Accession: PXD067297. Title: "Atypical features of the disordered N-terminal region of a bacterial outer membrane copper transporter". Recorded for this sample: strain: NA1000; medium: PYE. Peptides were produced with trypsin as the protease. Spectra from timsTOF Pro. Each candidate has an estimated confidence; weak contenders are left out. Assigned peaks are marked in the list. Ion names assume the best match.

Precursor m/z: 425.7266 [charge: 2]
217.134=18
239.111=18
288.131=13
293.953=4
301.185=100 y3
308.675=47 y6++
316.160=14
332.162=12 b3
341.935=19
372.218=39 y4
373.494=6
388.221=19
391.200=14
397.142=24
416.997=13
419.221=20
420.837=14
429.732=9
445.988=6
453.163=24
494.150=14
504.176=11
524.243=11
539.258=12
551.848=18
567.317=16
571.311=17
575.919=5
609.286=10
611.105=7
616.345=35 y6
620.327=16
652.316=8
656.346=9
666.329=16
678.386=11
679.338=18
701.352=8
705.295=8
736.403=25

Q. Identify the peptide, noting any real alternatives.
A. FSPFAPGK
ID confidence: 95%

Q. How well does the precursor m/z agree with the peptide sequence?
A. With a calculated m/z of 425.7265, the error comes to +0.2 ppm.

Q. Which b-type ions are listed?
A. b3.

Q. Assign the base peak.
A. Ion: y3. m/z: 301.185. Corresponds to the last 3 residues (PGK), charge 1+.

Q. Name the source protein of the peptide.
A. DUF1330 domain-containing protein (CCNA_03572, A0A0H3CCJ9), residues 132 to 139.